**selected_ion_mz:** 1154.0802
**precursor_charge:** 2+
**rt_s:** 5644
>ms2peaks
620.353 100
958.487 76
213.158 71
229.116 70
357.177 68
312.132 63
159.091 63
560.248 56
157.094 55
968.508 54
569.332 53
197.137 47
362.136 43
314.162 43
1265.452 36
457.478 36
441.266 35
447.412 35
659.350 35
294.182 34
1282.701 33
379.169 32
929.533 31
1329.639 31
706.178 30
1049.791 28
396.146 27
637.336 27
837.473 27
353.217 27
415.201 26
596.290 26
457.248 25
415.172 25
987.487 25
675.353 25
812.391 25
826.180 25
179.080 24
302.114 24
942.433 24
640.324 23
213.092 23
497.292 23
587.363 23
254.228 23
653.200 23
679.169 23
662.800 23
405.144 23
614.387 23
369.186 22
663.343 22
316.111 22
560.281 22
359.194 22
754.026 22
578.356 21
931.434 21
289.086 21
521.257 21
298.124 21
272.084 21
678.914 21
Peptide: LVIDQIDNGFFSPNQPDLFK, 90%
Chemical formula: C107H159N25O32; Monoisotopic mass: 2306.1583 Da; Mass error: -5.4 ppm; Matched intensity: 15%; Bond coverage: 6 of 19; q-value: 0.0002; Protein: Glycogen phosphorylase, liver form (Pygl, P09811); Location: 741-760; Residues whose order the peaks leave open: L1-V2, I3-D4, I6-G9, F10-S12, P13-L18, F19-K20
Matched peaks: y2 (294.18), y8 (958.49), b2 (213.16), b4 (441.27), b5 (569.33), b9 (968.51)

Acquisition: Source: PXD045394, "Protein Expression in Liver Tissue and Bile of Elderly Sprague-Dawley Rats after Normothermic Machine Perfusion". Sample species: Rattus norvegicus. Recorded for this sample: strain: Sprague-Dawley; material: liver tissue. For digestion, trypsin was used. The measurements were made on impact II.